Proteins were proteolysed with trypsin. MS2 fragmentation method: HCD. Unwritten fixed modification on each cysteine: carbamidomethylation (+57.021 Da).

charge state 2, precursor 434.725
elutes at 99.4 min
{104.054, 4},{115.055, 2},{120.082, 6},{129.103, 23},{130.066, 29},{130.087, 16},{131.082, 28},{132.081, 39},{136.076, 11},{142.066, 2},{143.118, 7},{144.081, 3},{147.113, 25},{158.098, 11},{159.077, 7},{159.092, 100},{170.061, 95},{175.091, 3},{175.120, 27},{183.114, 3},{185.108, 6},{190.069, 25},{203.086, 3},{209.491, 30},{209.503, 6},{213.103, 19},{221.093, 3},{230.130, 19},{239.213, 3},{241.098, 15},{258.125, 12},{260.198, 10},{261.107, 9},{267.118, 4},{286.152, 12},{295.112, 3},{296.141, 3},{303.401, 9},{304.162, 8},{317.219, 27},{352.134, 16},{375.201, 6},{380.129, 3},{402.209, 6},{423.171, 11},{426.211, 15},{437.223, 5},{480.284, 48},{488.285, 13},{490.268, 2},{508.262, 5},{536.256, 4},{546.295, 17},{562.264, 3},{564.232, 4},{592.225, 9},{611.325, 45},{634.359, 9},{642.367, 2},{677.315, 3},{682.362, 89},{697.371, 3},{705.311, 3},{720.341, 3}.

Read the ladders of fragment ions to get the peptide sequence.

The precursor is at m/z 434.725, its charge is 2+, and its neutral mass is 867.435 Da.

The y ions, taken from the C-terminus, build up from water plus a proton (19.018):
y1 147.113: +128.095 = K
y2 260.198: +113.085 = L/I
y3 317.219: +57.021 = G
y4 480.284: +163.065 = Y
y5 611.325: +131.041 = M
y6 682.362: +71.037 = A
Final y -> MH+: 186.08 = W

Peptide match WAMYGLK; calc. mass 867.431 Da. Note that the steps do not separate L from I.

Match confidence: 99%
Peaks accounted for:
y1 +K	147.113
y2 +L	260.198
y3 +G	317.219
y4 +Y	480.284
y5 +M	611.325
y6 +A	682.362
b2 +WA	258.125
y1-H2O	129.103
y1-NH3	130.087
a2	230.130
p-NH3^2+	426.211
int. AM-CO	175.091
int. AM	203.086
int. YG	221.093
int. MY-CO	267.118
int. MY	295.112
int. MYG	352.134
int. AMYG	423.171
imm. M	104.054
imm. Y	136.076
imm. W	159.092